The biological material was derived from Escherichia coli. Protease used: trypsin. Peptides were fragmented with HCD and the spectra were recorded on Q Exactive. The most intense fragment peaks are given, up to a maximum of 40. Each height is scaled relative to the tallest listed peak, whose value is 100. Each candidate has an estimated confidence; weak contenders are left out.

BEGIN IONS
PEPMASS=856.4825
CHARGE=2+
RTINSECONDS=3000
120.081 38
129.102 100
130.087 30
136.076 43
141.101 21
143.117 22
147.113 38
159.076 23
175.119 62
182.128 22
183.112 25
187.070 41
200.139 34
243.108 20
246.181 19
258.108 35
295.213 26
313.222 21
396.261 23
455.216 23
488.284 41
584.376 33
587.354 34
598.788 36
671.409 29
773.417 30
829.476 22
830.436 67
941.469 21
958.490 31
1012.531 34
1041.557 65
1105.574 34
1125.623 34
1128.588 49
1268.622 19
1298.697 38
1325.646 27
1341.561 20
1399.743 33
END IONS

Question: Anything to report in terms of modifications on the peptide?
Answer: No, none to report.

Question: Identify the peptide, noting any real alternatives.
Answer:
1) KALTGLSPDEIVNQVK	secure

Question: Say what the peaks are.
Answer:
| m/z | ion |
|---|---|
| 129.102 | y1-18 |
| 130.087 | y1-17 |
| 147.113 | y1 |
| 159.076 | TG internal |
| 182.128 | b2-18 |
| 183.112 | b2-17 |
| 200.139 | b2 |
| 243.108 | NQ internal |
| 246.181 | y2 |
| 295.213 | b3-18 |
| 313.222 | b3 |
| 396.261 | b4-18 |
| 455.216 | PDEI internal |
| 488.284 | y4 |
| 584.376 | b6 |
| 587.354 | y5 |
| 671.409 | b7 |
| 829.476 | y7 |
| 1012.531 | b10 |
| 1041.557 | y9 |
| 1125.623 | b11 |
| 1128.588 | y10 |
| 1298.697 | y12 |
| 1399.743 | y13 |

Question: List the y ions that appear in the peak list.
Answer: y1, y2, y4, y5, y7, y9, y10, y12 and y13.

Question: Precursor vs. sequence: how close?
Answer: The computed m/z is 856.4831; the error is therefore -0.7 ppm.

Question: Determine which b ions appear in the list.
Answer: b2, b3, b6, b7, b10 and b11.

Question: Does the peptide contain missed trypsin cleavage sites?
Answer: The peptide has 1, after K1.